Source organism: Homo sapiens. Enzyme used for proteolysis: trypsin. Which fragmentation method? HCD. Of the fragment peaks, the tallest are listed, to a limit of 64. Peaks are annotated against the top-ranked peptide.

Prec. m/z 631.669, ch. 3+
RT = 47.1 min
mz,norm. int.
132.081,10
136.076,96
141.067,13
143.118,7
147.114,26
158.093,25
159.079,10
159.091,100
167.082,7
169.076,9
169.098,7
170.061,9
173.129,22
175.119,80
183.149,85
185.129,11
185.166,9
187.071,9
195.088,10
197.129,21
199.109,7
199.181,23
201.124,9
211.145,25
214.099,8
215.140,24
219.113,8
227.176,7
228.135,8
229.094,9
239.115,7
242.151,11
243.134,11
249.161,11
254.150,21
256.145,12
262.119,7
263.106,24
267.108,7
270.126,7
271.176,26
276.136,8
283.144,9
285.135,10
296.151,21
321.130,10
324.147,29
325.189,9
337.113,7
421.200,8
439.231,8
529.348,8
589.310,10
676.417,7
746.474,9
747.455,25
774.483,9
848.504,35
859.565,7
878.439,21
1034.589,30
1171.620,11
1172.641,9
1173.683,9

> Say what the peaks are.
y1 at 175.119, y5 at 529.348, y6 at 676.417, y7 at 747.455, y8 at 848.504, y9 at 1034.589, b2 at 211.145, b3 at 325.189, b4 at 439.231, y1-NH3 at 158.093, y2-NH3 at 271.176, a2 at 183.149, IL-CO internal at 199.181, AF internal at 219.113, IL internal at 227.176, LN internal at 228.135, NN internal at 229.094, AGI internal at 242.151, FAG internal at 276.136, WH-CO internal at 296.151, WH internal at 324.147, PWH internal at 421.200, imm W at 159.091

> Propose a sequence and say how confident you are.
PLNNPWHWTAFAGILR
Conf.: 0.99
Not ruled out: none

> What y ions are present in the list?
y1, y5, y6, y7, y8 and y9.